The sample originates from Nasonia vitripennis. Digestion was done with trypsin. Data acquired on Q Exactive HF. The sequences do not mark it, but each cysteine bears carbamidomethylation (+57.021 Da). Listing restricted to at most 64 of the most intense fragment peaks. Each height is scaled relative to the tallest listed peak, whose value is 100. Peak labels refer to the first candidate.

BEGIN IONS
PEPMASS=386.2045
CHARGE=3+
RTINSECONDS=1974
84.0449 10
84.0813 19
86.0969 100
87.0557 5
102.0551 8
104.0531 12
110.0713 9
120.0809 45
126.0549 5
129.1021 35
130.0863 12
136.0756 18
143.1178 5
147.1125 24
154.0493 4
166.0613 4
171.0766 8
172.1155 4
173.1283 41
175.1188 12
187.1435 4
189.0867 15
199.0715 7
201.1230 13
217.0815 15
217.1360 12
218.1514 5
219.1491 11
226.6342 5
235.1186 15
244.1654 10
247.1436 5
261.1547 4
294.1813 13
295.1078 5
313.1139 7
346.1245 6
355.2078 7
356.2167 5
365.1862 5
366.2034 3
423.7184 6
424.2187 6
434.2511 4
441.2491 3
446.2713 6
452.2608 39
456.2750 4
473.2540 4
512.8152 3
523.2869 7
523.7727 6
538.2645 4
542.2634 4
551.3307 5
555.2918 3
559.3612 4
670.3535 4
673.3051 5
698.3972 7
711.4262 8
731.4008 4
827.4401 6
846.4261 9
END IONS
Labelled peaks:
  147.1125 y1 +K
  218.1514 y2 +A
  355.2078 y3 +H
  452.2608 y4 +P
  226.6342 y4^2
  551.3307 y5 +V
  698.3972 y6 +F
  827.4401 y7 +E
  201.1230 b2 +LS
  129.1021 y1-H2O
  130.0863 y1-NH3
  434.2511 y4-H2O
  173.1283 a2
  189.0867 internal SE-CO
  199.0715 internal SE-H2O
  217.0815 internal SE
  235.1186 internal PH
  346.1245 internal SEE
  84.0449 imm. E-H2O
  84.0813 imm. K-NH3
  86.0969 imm. L/I
  102.0551 imm. E
  110.0713 imm. H
  120.0809 imm. F
Rank 1: LSEEFVPHAK
Est. probability: 99%
PTMs: none
Monoisotopic mass: 1155.5924 Da
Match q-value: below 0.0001
Protein's organism: Nasonia vitripennis
Probably mixed in: VFVYGGK [z=2] - b2 247.1436, y3 261.1547, y4 424.2187, y5 523.2869, y6 670.3535